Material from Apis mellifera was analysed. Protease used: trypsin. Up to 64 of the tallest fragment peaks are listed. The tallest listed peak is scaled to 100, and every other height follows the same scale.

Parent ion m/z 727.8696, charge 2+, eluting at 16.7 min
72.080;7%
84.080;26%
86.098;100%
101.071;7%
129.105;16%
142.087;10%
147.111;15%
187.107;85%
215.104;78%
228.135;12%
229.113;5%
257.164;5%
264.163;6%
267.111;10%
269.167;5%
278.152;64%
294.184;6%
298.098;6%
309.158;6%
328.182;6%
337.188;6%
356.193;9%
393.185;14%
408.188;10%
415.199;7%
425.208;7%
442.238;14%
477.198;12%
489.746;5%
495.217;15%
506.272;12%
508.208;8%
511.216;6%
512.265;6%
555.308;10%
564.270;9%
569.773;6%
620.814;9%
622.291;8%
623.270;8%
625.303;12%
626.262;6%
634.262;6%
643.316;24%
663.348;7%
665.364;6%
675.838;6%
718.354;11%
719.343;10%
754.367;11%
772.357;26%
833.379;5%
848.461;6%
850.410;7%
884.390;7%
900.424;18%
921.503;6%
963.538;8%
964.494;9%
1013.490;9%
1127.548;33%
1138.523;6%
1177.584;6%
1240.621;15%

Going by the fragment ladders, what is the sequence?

Converting the precursor at m/z 727.8696 (2+) to neutral mass gives 1453.725 Da.

y series, C-terminal end first, starting from the mass of water plus a proton (19.018):
y1 147.111: +128.093 = K
y2 278.152: +131.041 = M
y3 393.185: +115.033 = D
y4 506.272: +113.087 = L/I
y5 643.316: +137.044 = H
y6 772.357: +129.041 = E
y7 900.424: +128.067 = Q
y8 1013.490: +113.066 = L/I
y9 1127.548: +114.058 = N
y10 1240.621: +113.073 = L/I
Final y -> MH+: 214.11 = maybe D + V; order not shown

b ions, from the N-terminus, starting at a proton (1.007):
b2 215.104: +214.097 = maybe D + V; order not shown
b3 328.182: +113.078 = L/I
b4 442.238: +114.056 = N
b5 555.308: +113.070 = L/I
b(n) 1177.584: +622.276 = an unread stretch
Between the last b ion and the whole peptide (MH+ - H2O): 259.14 = maybe K + M; order not shown

Reading, N- to C-terminus: [214.097]LNLQEHLDMK (unresolved stretches are given as masses). Each L may be isoleucine.

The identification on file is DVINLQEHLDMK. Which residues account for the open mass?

DV weighs 214.095, for the gap of 214.097.
Calculated mass 1453.724 Da; observed 1453.725 Da.

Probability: 0.99
Fragment matches: 147.111 -> y1+ +K, 278.152 -> y2+ +M, 393.185 -> y3+ +D, 506.272 -> y4+ +L, 643.316 -> y5+ +H, 772.357 -> y6+ +E, 900.424 -> y7+ +Q, 1013.490 -> y8+ +L, 1127.548 -> y9+ +N, 564.270 -> y9++, 1240.621 -> y10+ +I, 620.814 -> y10++, 215.104 -> b2+ +DV, 328.182 -> b3+ +I, 442.238 -> b4+ +N, 555.308 -> b5+ +L, 1177.584 -> b10+, 625.303 -> y5-H2O+, 754.367 -> y6-H2O+, 425.208 -> b4-NH3+, 665.364 -> b6-H2O+, 187.107 -> a2+, 719.343 -> precursor-NH3++, 228.135 -> internal-IN, 229.113 -> internal-LD, 267.111 -> internal-EH, 356.193 -> internal-NLQ, 495.217 -> internal-EHLD, 72.080 -> V immonium, 84.080 -> K-NH3 immonium, 86.098 -> L/I immonium, 101.071 -> Q immonium